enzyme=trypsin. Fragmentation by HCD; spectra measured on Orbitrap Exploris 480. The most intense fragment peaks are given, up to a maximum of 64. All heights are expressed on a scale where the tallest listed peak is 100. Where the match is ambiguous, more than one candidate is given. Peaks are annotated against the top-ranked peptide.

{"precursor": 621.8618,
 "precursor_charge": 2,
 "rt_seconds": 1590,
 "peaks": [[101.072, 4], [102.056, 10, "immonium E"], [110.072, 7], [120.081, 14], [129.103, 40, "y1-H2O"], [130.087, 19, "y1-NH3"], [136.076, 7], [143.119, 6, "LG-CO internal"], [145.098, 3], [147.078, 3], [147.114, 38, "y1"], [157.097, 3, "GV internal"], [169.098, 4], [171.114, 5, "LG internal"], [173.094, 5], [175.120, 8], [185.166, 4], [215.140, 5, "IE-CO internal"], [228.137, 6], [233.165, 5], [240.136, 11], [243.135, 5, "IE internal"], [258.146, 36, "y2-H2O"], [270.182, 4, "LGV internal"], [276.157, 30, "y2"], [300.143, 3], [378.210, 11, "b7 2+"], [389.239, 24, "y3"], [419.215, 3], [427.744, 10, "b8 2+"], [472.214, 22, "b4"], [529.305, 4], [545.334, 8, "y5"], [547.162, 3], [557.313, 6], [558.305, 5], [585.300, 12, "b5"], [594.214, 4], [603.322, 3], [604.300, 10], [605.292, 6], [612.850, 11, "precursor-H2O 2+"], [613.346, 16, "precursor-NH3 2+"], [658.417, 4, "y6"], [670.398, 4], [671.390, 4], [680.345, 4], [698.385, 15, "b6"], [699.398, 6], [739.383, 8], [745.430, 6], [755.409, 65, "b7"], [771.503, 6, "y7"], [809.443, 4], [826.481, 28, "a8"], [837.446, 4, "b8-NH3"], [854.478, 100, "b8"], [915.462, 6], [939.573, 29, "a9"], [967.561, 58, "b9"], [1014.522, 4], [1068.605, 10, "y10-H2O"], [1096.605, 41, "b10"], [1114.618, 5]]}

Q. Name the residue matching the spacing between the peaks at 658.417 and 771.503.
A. The match is leucine or isoleucine (L/I): gap 113.086, residue mass 113.084.

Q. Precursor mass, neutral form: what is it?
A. 1241.709 Da. Working: subtract the proton mass 1.00728 from the m/z, then multiply by 2.

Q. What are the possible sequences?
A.
1. READILGVIEK [99%]

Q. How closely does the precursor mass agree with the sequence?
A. We calculate m/z 621.8563, so the error is +8.9 ppm.